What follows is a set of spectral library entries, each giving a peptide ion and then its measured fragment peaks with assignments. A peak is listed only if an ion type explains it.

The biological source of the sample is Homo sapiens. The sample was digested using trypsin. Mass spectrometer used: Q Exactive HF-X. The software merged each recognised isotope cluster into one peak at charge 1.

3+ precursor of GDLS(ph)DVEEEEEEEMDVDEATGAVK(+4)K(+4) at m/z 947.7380
    241.083,23 <internal EE-H2O>
    259.093,42 <internal EE>
    283.258,18 <y2>
    355.164,13 <b4-H3PO4>
    370.126,20 <internal EEE-H2O>
    388.138,21 <internal EEE>
    470.189,32 <b5-H3PO4>
    510.390,13 <y5>
    517.181,10 <internal EEEE>
    569.260,76 <b6-H3PO4>
    611.435,24 <y6>
    682.476,24 <y7>
    698.307,17 <b7-H3PO4>
    765.380,9 <y14++>
    811.520,30 <y8>
    827.344,17 <b8-H3PO4>
    926.541,95 <y9>
    956.392,17 <b9-H3PO4>
    958.951,19 <y17++>
    1014.478,15 <y18-H2O++>
    1025.610,51 <y10>
    1085.432,13 <b10-H3PO4>
    1137.541,21 <y20++>
    1140.635,97 <y11>
    1343.506,17 <b12-H3PO4>
    1400.721,52 <y13>
    1472.570,10 <b13-H3PO4>
    1529.762,20 <y14>
    1658.783,21 <y15>
    1787.860,22 <y16>
    2045.933,42 <y18>
    2156.976,39 <y19-H2O>
    2174.978,100 <y19>
    2458.095,59 <y22-H3PO4>
Probability correct: 99%

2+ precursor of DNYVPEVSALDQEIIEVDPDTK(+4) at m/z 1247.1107
    212.067,3 <b2-H2O>
    227.103,14 <internal PE>
    230.077,65 <b2>
    252.186,12 <y2>
    326.171,15 <internal VPE>
    365.145,14 <a3>
    393.141,81 <b3>
    413.205,4 <internal PEVS>
    464.268,35 <y4>
    484.242,6 <internal PEVSA>
    492.208,14 <b4>
    579.293,21 <y5>
    597.326,5 <internal PEVSAL>
    678.367,8 <y6>
    807.407,17 <y7>
    920.492,17 <y8>
    1001.515,8 <y18++>
    1033.577,8 <y9>
    1162.624,5 <y10>
    1273.635,4 <y11-NH3>
    1290.683,11 <y11>
    1405.703,26 <y12>
    1518.787,10 <y13>
    1589.831,8 <y14>
    1676.856,34 <y15>
    1984.005,5 <y18-H2O>
    2002.012,100 <y18>
Probability correct: 99%